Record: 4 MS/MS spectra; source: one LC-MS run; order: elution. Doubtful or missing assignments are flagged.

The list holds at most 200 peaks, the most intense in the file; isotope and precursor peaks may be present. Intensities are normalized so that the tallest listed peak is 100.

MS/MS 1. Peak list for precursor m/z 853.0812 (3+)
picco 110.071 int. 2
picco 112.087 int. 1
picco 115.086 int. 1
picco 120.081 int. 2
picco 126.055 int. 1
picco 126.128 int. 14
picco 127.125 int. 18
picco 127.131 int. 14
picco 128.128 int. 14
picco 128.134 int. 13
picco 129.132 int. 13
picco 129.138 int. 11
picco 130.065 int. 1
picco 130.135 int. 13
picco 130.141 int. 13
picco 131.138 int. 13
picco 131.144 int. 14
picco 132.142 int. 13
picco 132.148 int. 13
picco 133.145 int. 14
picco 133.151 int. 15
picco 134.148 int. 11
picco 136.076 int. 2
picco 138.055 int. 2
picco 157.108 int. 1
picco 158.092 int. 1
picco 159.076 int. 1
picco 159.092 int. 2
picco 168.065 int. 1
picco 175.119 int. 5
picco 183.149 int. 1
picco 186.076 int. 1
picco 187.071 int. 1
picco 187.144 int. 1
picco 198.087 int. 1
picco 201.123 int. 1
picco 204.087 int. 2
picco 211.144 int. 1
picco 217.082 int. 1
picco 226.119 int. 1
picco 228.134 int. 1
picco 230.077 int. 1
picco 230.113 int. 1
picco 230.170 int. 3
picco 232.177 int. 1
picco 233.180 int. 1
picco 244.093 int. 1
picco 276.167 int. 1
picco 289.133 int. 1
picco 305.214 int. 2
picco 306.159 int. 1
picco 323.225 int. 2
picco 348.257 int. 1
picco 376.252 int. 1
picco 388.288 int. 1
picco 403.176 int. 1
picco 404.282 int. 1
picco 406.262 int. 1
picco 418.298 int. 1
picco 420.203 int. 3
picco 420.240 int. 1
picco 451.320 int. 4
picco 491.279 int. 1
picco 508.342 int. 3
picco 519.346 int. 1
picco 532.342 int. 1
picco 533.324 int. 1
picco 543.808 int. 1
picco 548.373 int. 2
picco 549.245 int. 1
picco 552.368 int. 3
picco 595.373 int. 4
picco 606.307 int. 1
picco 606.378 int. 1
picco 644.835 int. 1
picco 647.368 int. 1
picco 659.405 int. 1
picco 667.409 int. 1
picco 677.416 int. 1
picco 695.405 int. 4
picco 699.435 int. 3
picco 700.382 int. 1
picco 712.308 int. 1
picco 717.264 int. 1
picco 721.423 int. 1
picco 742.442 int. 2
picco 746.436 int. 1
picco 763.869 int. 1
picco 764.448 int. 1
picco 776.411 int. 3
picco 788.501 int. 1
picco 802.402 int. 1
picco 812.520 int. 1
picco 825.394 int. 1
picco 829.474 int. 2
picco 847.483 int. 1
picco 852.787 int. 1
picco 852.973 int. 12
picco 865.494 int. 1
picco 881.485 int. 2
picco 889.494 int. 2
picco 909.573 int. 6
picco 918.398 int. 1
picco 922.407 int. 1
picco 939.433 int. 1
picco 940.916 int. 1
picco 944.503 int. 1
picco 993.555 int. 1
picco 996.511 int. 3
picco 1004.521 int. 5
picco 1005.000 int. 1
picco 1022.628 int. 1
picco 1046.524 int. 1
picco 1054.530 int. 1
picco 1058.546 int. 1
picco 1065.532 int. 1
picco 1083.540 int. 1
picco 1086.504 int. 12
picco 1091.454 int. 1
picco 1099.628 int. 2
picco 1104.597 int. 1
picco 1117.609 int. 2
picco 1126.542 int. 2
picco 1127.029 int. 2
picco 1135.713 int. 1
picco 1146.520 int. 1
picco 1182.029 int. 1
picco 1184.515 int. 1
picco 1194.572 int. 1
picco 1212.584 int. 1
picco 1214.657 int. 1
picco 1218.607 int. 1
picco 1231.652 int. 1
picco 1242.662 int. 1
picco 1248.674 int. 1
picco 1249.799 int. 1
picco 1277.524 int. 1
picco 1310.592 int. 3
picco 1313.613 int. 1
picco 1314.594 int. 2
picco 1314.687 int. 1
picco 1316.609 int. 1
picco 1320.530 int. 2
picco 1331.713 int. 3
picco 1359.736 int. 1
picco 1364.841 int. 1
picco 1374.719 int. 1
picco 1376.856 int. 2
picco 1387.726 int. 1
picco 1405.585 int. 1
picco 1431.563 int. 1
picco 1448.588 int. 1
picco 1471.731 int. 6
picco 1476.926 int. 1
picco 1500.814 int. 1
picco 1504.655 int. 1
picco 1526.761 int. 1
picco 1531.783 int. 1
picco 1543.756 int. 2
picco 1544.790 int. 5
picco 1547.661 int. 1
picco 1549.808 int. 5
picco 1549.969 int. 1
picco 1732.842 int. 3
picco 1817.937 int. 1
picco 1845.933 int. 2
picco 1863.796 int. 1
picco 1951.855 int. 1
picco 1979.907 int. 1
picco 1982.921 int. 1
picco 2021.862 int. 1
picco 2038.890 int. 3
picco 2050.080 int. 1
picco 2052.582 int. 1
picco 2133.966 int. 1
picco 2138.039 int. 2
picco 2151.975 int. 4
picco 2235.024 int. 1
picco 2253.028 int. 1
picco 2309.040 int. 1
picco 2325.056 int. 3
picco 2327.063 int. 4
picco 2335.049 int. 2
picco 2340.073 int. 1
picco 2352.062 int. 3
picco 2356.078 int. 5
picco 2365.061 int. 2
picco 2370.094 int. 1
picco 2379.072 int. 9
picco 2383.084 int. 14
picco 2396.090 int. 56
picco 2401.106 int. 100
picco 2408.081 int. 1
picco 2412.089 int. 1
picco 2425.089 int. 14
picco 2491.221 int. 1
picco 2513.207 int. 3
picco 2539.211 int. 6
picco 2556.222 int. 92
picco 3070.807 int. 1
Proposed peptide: (+304.21)-TISASTQVQGGDFNLYENMR, carrying a sodium ion in place of a proton (+21.982 Da) at an undetermined site (0.40)
Peak assignments: 112.087 [imm. R-NH3] | 120.081 [imm. F] | 126.128 [reporter ion] | 127.125 [reporter ion] | 127.131 [reporter ion] | 128.128 [reporter ion] | 128.134 [reporter ion] | 129.132 [reporter ion] | 129.138 [reporter ion] | 130.135 [reporter ion] | 130.141 [reporter ion] | 131.138 [reporter ion] | 131.144 [reporter ion] | 132.142 [reporter ion] | 132.148 [reporter ion] | 133.145 [reporter ion] | 133.151 [reporter ion] | 134.148 [reporter ion] | 136.076 [imm. Y] | 157.108 [y(1)-H2O] | 158.092 [y(1)-NH3] | 175.119 [y(1)] | 289.133 [y(2)-NH3] | 305.214 [tag ion] | 306.159 [y(2)] | 403.176 [y(3)-NH3] | 406.262 [b(1)] | 420.203 [y(3)] | 519.346 [b(2)] | 549.245 [y(4)] | 606.378 [b(3)] | 659.405 [b(4)-H2O] | 677.416 [b(4)] | 712.308 [y(5)] | 746.436 [b(5)-H2O] | 764.448 [b(5)] | 825.394 [y(6)] | 847.483 [b(6)-H2O] | 865.494 [b(6)] | 922.407 [y(7)-NH3] | 939.433 [y(7)] | 940.916 [y(16)^2] | 993.555 [b(7)] | 1086.504 [y(8)] | 1320.530 [y(11)-NH3] | 1448.588 [y(12)-NH3] | 1471.731 [b(12)] | 1547.661 [y(13)-NH3] | 1732.842 [b(14)] | 1817.937 [a(15)] | 1845.933 [b(15)] | 1863.796 [y(16)-NH3] | 1951.855 [y(17)] | 2021.862 [y(18)-NH3] | 2038.890 [y(18)] | 2133.966 [y(19)-H2O] | 2138.039 [b(17)] | 2151.975 [y(19)]

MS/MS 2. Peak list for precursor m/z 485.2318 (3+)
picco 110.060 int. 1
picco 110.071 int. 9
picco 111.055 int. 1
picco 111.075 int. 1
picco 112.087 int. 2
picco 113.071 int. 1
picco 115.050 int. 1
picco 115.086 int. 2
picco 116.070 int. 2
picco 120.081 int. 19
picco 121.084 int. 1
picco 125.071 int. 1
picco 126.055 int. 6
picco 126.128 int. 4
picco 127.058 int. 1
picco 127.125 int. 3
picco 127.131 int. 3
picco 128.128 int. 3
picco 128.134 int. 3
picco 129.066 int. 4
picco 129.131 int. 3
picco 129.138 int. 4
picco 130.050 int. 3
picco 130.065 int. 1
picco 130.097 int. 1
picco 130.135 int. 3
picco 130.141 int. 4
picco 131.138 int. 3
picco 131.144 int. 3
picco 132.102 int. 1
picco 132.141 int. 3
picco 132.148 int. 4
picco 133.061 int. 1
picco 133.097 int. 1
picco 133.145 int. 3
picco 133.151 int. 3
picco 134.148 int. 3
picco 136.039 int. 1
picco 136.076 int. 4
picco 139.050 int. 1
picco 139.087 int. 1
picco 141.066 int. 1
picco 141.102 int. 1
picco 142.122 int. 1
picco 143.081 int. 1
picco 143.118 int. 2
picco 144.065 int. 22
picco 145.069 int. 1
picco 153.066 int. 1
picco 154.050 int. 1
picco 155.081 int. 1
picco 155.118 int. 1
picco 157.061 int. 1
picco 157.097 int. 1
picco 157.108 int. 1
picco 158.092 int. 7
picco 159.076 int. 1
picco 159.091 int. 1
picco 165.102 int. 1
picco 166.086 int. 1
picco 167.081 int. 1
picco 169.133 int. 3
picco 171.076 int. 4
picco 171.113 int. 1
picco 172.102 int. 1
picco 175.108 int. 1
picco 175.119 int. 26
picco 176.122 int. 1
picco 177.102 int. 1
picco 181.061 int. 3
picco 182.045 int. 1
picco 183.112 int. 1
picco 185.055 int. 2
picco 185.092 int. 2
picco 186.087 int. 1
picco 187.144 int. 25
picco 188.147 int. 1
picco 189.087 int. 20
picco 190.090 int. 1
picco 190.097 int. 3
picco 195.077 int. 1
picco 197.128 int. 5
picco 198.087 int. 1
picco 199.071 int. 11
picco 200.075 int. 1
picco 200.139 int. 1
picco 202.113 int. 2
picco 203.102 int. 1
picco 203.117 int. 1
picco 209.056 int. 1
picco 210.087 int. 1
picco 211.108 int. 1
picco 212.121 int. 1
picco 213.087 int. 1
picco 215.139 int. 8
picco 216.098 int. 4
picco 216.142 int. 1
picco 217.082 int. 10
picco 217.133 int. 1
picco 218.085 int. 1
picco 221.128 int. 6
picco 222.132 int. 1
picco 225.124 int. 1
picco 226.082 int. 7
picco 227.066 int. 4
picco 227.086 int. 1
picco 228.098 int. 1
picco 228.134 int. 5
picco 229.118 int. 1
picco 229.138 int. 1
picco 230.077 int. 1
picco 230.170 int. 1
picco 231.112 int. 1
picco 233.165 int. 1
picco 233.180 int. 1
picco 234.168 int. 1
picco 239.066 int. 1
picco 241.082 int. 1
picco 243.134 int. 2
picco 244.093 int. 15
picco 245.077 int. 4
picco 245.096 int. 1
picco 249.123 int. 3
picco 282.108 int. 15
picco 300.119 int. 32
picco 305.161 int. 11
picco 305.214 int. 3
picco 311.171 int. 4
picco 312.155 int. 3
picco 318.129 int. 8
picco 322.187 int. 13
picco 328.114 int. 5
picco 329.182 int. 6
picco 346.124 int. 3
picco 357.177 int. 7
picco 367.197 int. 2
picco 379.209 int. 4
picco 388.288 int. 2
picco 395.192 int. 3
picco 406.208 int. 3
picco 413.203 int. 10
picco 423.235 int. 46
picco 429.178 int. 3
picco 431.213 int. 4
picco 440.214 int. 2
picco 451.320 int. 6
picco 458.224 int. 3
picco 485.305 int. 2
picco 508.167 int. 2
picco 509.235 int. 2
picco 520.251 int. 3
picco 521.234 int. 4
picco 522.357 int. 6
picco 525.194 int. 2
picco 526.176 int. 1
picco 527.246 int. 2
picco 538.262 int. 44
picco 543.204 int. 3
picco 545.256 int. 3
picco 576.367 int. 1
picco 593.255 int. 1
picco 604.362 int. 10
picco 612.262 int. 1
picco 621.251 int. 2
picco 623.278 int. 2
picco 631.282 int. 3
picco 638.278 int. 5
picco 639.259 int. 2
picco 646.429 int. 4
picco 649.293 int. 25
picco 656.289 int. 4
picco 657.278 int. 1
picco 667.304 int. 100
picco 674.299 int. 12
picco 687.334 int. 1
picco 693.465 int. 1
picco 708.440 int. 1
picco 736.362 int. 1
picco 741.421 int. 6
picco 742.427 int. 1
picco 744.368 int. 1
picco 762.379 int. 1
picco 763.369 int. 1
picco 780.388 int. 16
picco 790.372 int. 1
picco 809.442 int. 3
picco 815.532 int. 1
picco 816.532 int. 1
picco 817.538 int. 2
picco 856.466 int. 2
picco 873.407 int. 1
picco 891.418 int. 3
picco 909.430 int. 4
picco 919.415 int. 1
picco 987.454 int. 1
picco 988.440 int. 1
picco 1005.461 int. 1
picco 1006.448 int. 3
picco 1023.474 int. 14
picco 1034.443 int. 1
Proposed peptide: DTTINEIEDTFR (0.99)
Modifications: none; Monoisotopic mass: 1452.6733 Da; Precursor error: +0.2 ppm
Peak assignments: 112.087 [imm. R-NH3] | 120.081 [imm. F] | 121.084 [imm. F+i] | 126.128 [reporter ion] | 127.125 [reporter ion] | 127.131 [reporter ion] | 128.128 [reporter ion] | 128.134 [reporter ion] | 129.131 [reporter ion] | 129.138 [reporter ion] | 130.135 [reporter ion] | 130.141 [reporter ion] | 131.138 [reporter ion] | 131.144 [reporter ion] | 132.141 [reporter ion] | 132.148 [reporter ion] | 133.145 [reporter ion] | 133.151 [reporter ion] | 134.148 [reporter ion] | 157.108 [y(1)-H2O] | 158.092 [y(1)-NH3] | 175.108 [int. TT-CO] | 175.119 [y(1)] | 176.122 [y(1)+i] | 185.092 [int. TT-H2O] | 187.144 [int. TI-CO] | 188.147 [int. TI-CO+i] | 189.087 [a(2)] | 190.090 [a(2)+i] | 197.128 [int. TI-H2O] | 199.071 [b(2)-H2O] | 200.075 [b(2)-H2O+i] | 200.139 [int. IN-CO] | 203.102 [int. TT] | 212.121 [y(3)^2] | 215.139 [int. TI] | 216.098 [int. NE-CO] | 216.142 [int. TI+i] | 217.082 [b(2)] | 218.085 [b(2)+i] | 221.128 [int. TF-CO] | 222.132 [int. TF-CO+i] | 225.124 [int. EI-H2O] | 226.082 [int. NE-H2O] | 227.066 [int. ED-H2O] | 227.086 [int. NE-H2O+i] | 228.134 [int. IN] | 229.138 [int. IN+i] | 231.112 [int. TF-H2O] | 243.134 [int. EI] | 244.093 [int. NE] | 245.077 [int. ED] | 245.096 [int. NE+i] | 249.123 [int. TF] | 300.119 [b(3)-H2O] | 305.161 [y(2)-NH3] | 311.171 [int. TIN-H2O] | 318.129 [b(3)] | 322.187 [y(2)] | 328.114 [int. EDT-H2O] | 329.182 [int. TIN] | 346.124 [int. EDT] | 357.177 [int. INE] | 406.208 [y(3)-NH3] | 413.203 [b(4)-H2O] | 423.235 [y(3)] | 431.213 [b(4)] | 458.224 [int. TINE] | 520.251 [y(4)-H2O] | 521.234 [y(4)-NH3] | 527.246 [b(5)-H2O] | 538.262 [y(4)] | 545.256 [b(5)] | 649.293 [y(5)-H2O] | 656.289 [b(6)-H2O] | 657.278 [b(6)-NH3] | 667.304 [y(5)] | 674.299 [b(6)] | 762.379 [y(6)-H2O] | 763.369 [y(6)-NH3] | 780.388 [y(6)] | 891.418 [y(7)-H2O] | 909.430 [y(7)] | 1005.461 [y(8)-H2O] | 1006.448 [y(8)-NH3] | 1023.474 [y(8)]

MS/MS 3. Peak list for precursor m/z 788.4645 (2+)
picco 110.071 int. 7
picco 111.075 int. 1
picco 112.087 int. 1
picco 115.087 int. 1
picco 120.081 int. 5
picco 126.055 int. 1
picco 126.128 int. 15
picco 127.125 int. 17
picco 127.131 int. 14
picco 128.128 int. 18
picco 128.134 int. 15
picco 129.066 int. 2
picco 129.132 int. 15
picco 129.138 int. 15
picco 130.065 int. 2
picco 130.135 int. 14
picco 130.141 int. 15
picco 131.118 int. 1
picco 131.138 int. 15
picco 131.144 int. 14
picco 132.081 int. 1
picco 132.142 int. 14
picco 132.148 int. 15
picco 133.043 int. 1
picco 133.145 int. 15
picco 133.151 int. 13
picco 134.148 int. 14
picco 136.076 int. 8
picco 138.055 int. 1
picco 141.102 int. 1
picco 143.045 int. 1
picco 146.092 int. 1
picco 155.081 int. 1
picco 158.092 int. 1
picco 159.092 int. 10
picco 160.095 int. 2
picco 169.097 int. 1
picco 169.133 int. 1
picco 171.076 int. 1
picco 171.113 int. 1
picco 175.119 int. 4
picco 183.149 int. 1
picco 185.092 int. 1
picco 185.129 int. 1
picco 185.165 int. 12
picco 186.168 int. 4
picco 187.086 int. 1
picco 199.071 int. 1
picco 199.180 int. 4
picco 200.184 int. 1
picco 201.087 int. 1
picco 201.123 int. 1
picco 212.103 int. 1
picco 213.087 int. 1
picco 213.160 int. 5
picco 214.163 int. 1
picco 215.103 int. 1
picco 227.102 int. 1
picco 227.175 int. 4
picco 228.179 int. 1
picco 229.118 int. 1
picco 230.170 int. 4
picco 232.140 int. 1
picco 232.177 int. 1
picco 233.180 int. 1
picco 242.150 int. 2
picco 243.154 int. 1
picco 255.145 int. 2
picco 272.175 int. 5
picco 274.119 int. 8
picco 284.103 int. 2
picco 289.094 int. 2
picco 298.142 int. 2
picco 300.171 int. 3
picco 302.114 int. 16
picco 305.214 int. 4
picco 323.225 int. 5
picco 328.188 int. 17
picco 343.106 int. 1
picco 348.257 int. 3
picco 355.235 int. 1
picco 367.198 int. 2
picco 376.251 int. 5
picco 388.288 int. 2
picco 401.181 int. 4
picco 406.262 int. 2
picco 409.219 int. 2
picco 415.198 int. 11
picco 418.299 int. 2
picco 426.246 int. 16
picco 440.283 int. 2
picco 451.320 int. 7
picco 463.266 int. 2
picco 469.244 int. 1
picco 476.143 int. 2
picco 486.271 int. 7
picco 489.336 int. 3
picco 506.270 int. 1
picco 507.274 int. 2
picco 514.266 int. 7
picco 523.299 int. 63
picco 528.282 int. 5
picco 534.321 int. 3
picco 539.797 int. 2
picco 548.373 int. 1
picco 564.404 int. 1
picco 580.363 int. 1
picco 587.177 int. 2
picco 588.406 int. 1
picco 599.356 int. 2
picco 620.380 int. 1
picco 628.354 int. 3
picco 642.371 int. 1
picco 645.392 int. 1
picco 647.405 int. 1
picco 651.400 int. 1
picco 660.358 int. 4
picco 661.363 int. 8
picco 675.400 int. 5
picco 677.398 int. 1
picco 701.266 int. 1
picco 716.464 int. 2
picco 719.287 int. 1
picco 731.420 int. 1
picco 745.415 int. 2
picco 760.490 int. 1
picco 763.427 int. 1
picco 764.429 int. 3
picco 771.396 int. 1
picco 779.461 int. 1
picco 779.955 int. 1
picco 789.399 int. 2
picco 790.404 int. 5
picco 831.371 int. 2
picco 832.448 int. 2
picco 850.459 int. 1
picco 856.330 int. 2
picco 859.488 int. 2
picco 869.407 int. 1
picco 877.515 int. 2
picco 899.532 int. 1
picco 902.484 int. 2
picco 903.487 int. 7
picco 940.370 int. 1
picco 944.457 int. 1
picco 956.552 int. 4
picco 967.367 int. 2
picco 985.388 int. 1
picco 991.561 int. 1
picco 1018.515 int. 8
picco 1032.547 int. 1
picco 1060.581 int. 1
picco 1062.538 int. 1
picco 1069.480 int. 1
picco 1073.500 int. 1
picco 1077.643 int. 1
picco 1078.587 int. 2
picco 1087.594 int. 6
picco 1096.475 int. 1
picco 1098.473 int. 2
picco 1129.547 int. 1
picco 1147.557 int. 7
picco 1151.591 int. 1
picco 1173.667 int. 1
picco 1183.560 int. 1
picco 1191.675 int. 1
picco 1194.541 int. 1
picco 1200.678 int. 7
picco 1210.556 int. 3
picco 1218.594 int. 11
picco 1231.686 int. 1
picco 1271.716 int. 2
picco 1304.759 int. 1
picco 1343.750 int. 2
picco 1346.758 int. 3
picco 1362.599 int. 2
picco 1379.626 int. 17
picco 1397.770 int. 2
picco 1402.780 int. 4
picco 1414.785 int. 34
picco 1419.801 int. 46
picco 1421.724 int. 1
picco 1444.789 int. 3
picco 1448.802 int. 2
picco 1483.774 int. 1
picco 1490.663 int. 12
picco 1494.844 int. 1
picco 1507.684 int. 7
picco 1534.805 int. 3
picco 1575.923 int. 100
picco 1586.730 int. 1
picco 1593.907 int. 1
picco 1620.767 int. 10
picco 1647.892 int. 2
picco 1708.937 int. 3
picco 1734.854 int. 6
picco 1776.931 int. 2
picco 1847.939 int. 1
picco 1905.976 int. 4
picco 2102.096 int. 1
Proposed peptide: (+304.21)-AIMGSINSILPR (0.90)
Modifications: a TMTpro tag on the N-terminus; Monoisotopic mass: 1574.9139 Da; Precursor error: +0.4 ppm; Specificity: one end was not made by the enzyme
Peak assignments: 112.087 [imm. R-NH3] | 126.128 [reporter ion] | 127.125 [reporter ion] | 127.131 [reporter ion] | 128.128 [reporter ion] | 128.134 [reporter ion] | 129.132 [reporter ion] | 129.138 [reporter ion] | 130.135 [reporter ion] | 130.141 [reporter ion] | 131.138 [reporter ion] | 131.144 [reporter ion] | 132.142 [reporter ion] | 132.148 [reporter ion] | 133.145 [reporter ion] | 133.151 [reporter ion] | 134.148 [reporter ion] | 158.092 [y(1)-NH3] | 175.119 [y(1)] | 255.145 [y(2)-NH3] | 272.175 [y(2)] | 305.214 [tag ion] | 348.257 [a(1)] | 376.251 [b(1)] | 489.336 [b(2)] | 620.380 [b(3)] | 677.398 [b(4)] | 764.429 [b(5)] | 779.461 [precursor-H2O^2] | 877.515 [b(6)] | 899.532 [y(8)] | 956.552 [y(9)] | 991.561 [b(7)] | 1060.581 [b(8)-H2O] | 1078.587 [b(8)] | 1087.594 [y(10)] | 1173.667 [b(9)-H2O] | 1191.675 [b(9)] | 1200.678 [y(11)] | 1304.759 [b(10)] | 1575.923 [precursor]

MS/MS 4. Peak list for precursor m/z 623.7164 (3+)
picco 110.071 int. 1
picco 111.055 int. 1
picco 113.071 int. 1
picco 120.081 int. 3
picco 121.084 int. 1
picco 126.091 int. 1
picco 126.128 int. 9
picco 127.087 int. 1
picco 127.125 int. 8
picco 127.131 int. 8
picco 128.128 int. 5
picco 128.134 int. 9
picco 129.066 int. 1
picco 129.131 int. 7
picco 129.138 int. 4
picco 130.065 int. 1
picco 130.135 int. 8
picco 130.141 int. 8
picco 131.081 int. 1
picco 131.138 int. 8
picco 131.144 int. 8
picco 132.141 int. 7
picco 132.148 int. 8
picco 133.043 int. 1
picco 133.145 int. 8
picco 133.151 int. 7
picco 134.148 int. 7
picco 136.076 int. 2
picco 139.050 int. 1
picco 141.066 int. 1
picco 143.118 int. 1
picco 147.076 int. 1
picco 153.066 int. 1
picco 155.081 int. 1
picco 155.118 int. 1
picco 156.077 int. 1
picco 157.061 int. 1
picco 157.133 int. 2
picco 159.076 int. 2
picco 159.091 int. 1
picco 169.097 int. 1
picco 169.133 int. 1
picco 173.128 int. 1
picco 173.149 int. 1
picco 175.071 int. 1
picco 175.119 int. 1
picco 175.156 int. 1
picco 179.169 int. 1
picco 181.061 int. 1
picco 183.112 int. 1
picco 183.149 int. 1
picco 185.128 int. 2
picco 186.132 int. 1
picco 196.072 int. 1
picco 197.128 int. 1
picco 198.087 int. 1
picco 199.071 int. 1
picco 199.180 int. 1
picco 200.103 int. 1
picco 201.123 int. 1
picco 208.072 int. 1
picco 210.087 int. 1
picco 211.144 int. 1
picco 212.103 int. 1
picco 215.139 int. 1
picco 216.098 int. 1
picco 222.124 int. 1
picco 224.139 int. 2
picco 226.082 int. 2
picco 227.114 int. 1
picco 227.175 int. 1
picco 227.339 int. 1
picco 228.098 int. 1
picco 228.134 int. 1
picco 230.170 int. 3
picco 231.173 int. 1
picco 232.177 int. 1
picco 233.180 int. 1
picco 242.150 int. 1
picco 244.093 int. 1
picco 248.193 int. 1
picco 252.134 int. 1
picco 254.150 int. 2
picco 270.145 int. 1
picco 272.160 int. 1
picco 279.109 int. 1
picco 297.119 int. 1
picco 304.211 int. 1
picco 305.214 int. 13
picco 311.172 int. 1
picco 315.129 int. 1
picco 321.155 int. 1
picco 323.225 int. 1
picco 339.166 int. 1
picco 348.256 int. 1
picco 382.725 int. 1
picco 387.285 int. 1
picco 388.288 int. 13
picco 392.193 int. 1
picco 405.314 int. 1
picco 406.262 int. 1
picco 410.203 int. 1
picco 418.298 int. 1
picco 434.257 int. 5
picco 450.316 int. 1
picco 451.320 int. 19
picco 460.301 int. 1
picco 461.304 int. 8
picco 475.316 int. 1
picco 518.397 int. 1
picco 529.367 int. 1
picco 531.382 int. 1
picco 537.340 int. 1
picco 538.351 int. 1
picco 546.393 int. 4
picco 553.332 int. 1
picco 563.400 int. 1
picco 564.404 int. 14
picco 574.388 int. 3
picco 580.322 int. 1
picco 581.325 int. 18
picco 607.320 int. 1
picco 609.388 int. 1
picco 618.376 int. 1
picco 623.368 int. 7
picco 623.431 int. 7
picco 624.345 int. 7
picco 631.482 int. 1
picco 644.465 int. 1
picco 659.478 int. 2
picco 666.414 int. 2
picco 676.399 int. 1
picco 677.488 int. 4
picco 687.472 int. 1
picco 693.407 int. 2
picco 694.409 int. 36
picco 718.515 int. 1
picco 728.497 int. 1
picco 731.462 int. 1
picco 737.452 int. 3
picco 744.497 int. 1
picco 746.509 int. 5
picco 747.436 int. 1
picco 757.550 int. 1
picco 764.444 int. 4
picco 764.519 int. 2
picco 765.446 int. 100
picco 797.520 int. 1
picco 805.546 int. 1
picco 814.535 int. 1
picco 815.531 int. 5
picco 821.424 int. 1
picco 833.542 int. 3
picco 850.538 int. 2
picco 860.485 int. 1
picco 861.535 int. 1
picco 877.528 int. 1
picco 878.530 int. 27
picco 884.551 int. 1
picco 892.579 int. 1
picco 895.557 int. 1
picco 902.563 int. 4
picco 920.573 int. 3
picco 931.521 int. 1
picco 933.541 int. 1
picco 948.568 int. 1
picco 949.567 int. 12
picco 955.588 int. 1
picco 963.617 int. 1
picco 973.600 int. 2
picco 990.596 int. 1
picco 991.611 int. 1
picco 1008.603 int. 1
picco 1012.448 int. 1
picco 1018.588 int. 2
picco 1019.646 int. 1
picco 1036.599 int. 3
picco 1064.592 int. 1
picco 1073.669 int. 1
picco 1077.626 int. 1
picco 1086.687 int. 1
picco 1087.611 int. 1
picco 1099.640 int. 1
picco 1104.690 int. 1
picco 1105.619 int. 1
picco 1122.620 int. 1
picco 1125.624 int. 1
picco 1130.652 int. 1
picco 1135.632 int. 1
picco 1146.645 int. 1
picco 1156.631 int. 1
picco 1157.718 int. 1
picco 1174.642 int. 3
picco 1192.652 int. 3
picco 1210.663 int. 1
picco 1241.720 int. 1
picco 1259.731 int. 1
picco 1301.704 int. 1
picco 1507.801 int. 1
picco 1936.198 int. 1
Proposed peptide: (+304.21)-EFLALASS(-18.01)SLLK(+304.21) (0.55) / (+304.21)-EFLALASSS(-18.01)LLK(+304.21) (0.30)
Too few site-determining ions to place the modification firmly.
Peak assignments under the best match: 120.081 [imm. F] | 121.084 [imm. F+i] | 126.128 [reporter ion] | 127.125 [reporter ion] | 127.131 [reporter ion] | 128.128 [reporter ion] | 128.134 [reporter ion] | 129.066 [int. SS(-18.01)-CO] | 129.131 [reporter ion] | 129.138 [reporter ion] | 130.135 [reporter ion] | 130.141 [reporter ion] | 131.081 [int. AS-CO] | 131.138 [reporter ion] | 131.144 [reporter ion] | 132.141 [reporter ion] | 132.148 [reporter ion] | 133.145 [reporter ion] | 133.151 [reporter ion] | 134.148 [reporter ion] | 139.050 [int. SS(-18.01)-H2O] | 141.066 [int. AS-H2O] | 157.061 [int. SS(-18.01)] | 157.133 [int. LA-CO] | 159.076 [int. AS] | 173.128 [int. SL-CO] | 183.112 [int. SL-H2O] | 185.128 [int. LA] | 186.132 [int. LA+i] | 199.180 [int. LL-CO] | 201.123 [int. SL] | 210.087 [int. ASS(-18.01)-H2O] | 226.082 [int. SS(-18.01)S-H2O] | 227.175 [int. LL] | 228.098 [int. ASS(-18.01)] | 244.093 [int. SS(-18.01)S] | 252.134 [int. S(-18.01)SL-H2O] | 254.150 [int. LAS-H2O] | 270.145 [int. S(-18.01)SL] | 272.160 [int. LAS] | 305.214 [tag ion] | 315.129 [int. ASS(-18.01)S] | 406.262 [a(1)] | 434.257 [b(1)] | 451.320 [y(1)] | 546.393 [y(2)-H2O] | 553.332 [a(2)] | 564.404 [y(2)] | 581.325 [b(2)] | 659.478 [y(3)-H2O] | 666.414 [a(3)] | 676.399 [b(3)-H2O] | 677.488 [y(3)] | 694.409 [b(3)] | 737.452 [a(4)] | 746.509 [y(4)-H2O] | 747.436 [b(4)-H2O] | 764.519 [y(4)] | 765.446 [b(4)] | 815.531 [y(5)-H2O] | 833.542 [y(5)] | 850.538 [a(5)] | 878.530 [b(5)] | 902.563 [y(6)-H2O] | 920.573 [y(6)] | 949.567 [b(6)] | 973.600 [y(7)-H2O] | 991.611 [y(7)] | 1008.603 [a(7)] | 1018.588 [b(7)-H2O] | 1036.599 [b(7)] | 1077.626 [a(8)] | 1086.687 [y(8)-H2O] | 1087.611 [b(8)-H2O] | 1104.690 [y(8)] | 1105.619 [b(8)] | 1157.718 [y(9)-H2O] | 1174.642 [b(9)-H2O] | 1192.652 [b(9)]

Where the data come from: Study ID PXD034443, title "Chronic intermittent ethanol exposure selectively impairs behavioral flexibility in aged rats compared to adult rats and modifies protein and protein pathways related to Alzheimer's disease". Organism: Rattus norvegicus. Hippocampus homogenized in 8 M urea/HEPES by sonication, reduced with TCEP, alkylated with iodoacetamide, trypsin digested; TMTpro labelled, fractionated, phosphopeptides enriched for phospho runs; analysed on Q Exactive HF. Sample details: material: hippocampus; time: young adult (8 weeks old at start); tmt mix: ethanol gavage and water gavage rats; fraction: 22. Digestion was done with trypsin. The instrument in this experiment was Q Exactive HF.